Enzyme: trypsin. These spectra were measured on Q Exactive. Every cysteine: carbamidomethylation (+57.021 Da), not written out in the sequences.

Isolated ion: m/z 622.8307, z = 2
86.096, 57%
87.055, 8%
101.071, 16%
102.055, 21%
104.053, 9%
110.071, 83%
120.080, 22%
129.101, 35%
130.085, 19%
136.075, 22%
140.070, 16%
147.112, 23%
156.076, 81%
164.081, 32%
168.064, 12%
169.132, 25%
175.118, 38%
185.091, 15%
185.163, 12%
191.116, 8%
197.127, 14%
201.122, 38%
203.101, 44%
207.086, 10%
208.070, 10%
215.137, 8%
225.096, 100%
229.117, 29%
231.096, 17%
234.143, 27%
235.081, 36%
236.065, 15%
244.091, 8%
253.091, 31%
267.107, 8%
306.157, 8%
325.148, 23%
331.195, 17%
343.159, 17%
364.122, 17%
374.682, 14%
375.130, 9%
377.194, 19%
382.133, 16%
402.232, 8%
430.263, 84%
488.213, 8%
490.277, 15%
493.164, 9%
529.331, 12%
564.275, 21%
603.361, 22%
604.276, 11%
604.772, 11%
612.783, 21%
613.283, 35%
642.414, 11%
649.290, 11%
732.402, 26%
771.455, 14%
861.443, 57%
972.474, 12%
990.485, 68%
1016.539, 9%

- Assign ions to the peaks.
  147.112	y1
234.143	y2
430.263	y4
529.331	y5
642.414	y6
771.455	y7
1016.539	y9
229.117	b2
343.159	b3
129.101	y1-H2O
130.085	y1-NH3
325.148	b3-H2O
201.122	a2
375.130	internal ENM
488.213	internal NMEL
86.096	imm(L/I)
87.055	imm(N)
102.055	imm(E)
104.053	imm(M)

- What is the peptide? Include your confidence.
  VENMELVPVSK
Confidence: 99%
Other contenders: none